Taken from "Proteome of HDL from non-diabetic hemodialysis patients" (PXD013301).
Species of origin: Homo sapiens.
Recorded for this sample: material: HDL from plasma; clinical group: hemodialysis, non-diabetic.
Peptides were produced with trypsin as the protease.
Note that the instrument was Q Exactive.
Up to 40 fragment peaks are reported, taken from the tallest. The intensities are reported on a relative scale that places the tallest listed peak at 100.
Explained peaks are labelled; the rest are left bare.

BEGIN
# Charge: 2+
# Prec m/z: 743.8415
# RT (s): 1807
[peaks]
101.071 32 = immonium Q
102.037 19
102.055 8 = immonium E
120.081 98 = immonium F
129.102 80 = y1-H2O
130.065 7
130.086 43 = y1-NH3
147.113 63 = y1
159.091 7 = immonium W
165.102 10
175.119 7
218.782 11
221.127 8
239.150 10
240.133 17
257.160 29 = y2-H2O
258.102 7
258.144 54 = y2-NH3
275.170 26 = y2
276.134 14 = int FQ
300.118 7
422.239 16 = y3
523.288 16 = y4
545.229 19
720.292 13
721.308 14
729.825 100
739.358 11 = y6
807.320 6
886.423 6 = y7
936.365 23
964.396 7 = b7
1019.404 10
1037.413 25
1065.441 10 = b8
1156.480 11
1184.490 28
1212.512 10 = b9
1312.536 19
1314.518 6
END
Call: M[Oxidation]RE[Dehydrated]WFSETFQK (0.75) / MRE[Dehydrated]W[Oxidation]FSETFQK (0.10)
The doubt is over which residue is modified.
Source protein: Apolipoprotein C-I (APOC1, P02654) | Location: 64-74 | Taxon: Homo sapiens